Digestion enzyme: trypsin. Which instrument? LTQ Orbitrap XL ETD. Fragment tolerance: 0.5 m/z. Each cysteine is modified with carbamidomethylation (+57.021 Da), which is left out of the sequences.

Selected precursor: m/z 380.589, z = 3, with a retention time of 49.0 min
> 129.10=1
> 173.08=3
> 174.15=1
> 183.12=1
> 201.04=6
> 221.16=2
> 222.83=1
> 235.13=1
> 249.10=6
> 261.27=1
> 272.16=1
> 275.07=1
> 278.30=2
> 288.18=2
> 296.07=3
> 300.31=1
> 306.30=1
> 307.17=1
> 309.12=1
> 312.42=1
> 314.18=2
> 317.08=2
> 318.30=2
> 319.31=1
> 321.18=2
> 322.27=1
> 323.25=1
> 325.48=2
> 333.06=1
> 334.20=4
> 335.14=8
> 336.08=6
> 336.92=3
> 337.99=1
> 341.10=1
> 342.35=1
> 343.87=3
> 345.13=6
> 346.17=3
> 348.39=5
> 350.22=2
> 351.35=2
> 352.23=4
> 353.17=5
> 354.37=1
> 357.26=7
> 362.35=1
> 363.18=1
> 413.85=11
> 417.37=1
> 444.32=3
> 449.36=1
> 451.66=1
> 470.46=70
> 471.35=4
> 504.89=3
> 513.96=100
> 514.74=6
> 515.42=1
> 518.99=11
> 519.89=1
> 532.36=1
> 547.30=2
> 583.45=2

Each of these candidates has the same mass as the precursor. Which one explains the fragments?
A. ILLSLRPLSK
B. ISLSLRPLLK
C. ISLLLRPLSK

C.

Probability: 0.99
Labelled peaks: 173.08 a2; 314.18 b3; 357.26 y6 2+; 413.85 y7 2+; 444.32 y4; 470.46 y8 2+; 513.96 y9 2+